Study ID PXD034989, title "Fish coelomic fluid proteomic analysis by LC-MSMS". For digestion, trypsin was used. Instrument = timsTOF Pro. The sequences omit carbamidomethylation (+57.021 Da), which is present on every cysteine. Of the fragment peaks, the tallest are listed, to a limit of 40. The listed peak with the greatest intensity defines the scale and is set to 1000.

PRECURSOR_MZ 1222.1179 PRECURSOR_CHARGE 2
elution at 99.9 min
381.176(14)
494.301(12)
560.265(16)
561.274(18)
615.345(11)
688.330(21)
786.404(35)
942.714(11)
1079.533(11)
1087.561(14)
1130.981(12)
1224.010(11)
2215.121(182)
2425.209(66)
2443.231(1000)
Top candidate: LDPYAQDLQAQLTSLYESFIK, 90%
Modified residues: none
Molecular formula: C112H171N25O36
Calculated monoisotopic mass: 2442.2319 Da
Precursor mass error: -4.3 ppm
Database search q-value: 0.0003
Observed mass: 2442.221 Da
Order not fixed by the main ion series: L1-D2, P3-A5, D7-L12, T13-L15, Y16-E17, S18-K21
Peak identities: 494.301 [y4] | 560.265 [b5] | 688.330 [b6] | 786.404 [y6] | 1087.561 [y9] | 2215.121 [y19] | 2443.231 [precursor]